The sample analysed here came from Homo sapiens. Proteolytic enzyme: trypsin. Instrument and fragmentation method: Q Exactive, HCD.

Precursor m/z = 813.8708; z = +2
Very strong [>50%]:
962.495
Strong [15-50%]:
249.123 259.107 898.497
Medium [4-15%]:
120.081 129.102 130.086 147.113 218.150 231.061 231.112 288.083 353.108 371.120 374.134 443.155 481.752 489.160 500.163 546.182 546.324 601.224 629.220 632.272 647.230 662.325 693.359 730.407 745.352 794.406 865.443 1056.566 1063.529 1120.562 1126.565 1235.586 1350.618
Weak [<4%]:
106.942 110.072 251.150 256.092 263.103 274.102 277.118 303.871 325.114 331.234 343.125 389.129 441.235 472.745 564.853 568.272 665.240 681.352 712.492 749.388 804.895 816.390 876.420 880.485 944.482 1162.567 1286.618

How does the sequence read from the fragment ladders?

Taking the precursor at m/z 813.8708 with its charge of 2+, we get a neutral mass of 1625.727 Da.

y ladder, starting at 19.018 for water plus a proton, read from the C-terminus:
y1 147.113: +128.095 = K
y2 218.150: +71.037 = A
y3 331.234: +113.084 = L/I
y5 546.324: +215.090 = perhaps N + T, or Q + S (order unknown)
y6 693.359: +147.035 = M(+15.99)
y7 794.406: +101.047 = T
y8 865.443: +71.037 = A
y9 962.495: +97.052 = P
y11 1120.562: +158.067 = perhaps A + S, or G + T (order unknown)
y12 1235.586: +115.024 = D
y13 1350.618: +115.032 = D
Difference between MH+ and the last y ion: 276.12 = perhaps E + F (order unknown)

With a proton (1.007) as the starting point, the b ladder from the N-terminus reads:
b2 277.118: +276.111 = perhaps E + F (order unknown)
b? 665.240: +388.122 = a gap (residues unknown)

These singly charged ions give only part of the sequence: <276.111>DD<158.067>PATM[Oxidation]<215.090>LAK. Any L could be I.

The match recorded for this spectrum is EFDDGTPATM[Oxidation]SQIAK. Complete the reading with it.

276.111 Da is EF, whose residues add up to 276.111.
158.067 Da is GT, whose residues add up to 158.069.
215.090 Da is SQ, whose residues add up to 215.091.
Whole peptide: calculated 1625.724 Da, measured 1625.727.

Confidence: very strong
Ions assigned:
imm F	120.081
y1-H2O	129.102
y1-NH3	130.086
y1	147.113
y2	218.150
DD internal	231.061
a2	249.123
DGT-H2O internal	256.092
b2-H2O	259.107
FD internal	263.103
DGT internal	274.102
b2	277.118
DDG internal	288.083
y3	331.234
b3-H2O	374.134
DDGT internal	389.129
y9-H2O++	472.745
y9++	481.752
b4-H2O	489.160
b5-H2O	546.182
y5	546.324
PATM[Oxidation]SQ internal	632.272
b6-H2O	647.230
b6	665.240
y6	693.359
y7-CH4SO	730.407
y7	794.406
y8	865.443
y9-CH4SO	898.497
y9-H2O	944.482
y9	962.495
y11-CH4SO	1056.566
y11	1120.562
y12	1235.586
y13-CH4SO	1286.618
y13	1350.618